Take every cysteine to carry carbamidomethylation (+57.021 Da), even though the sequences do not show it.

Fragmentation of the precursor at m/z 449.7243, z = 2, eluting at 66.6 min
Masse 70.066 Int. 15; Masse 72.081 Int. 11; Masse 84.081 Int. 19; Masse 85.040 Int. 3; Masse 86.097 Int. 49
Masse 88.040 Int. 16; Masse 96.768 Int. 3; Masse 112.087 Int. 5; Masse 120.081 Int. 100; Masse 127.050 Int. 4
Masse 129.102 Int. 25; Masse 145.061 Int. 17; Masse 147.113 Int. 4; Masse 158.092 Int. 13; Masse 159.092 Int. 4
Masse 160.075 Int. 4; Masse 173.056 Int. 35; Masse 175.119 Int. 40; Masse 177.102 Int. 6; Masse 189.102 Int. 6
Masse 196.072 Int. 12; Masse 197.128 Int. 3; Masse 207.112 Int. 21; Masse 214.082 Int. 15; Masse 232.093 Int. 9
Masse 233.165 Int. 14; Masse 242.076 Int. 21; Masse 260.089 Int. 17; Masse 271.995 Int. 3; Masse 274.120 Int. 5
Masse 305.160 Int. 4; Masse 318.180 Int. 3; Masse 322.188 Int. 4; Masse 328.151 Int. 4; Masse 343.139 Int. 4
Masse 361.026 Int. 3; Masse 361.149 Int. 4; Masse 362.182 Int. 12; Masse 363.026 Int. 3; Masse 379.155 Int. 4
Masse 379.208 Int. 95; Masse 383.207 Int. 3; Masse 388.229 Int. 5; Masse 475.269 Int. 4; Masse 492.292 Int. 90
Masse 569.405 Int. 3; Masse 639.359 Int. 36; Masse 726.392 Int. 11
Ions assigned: 175.119 is y1+ +R, 322.188 is y2+ +F, 379.208 is y3+ +G, 492.292 is y4+ +L, 639.359 is y5+ +F, 726.392 is y6+ +S, 173.056 is b2+ +DG, 260.089 is b3+ +S, 158.092 is y1-NH3+, 305.160 is y2-NH3+, 362.182 is y3-NH3+, 475.269 is y4-NH3+, 383.207 is y7-H2O++, 242.076 is b3-H2O+, 88.040 is a1+, 145.061 is a2+, 232.093 is a3+, 318.180 is internal FLG, 86.097 is Imm-L/I, 112.087 is Imm-R-NH3, 120.081 is Imm-F
Peptide candidates: {"DGSFLGFR": "99%"}
Mods: none | Molecular formula: C41H59N11O12 | Calculated mass: 897.4345 Da | Share of listed intensity explained: 74% | Bonds covered: 6 of 7 | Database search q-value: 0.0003 | Species: Dreissena polymorpha | Precursor neutral mass: 897.434 Da | Stretches of unproven order: D1-G2

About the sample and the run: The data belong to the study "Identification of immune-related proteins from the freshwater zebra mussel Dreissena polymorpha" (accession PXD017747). Taxon: Dreissena polymorpha. The sample was digested using trypsin. Mass spectrometer used: Q Exactive HF.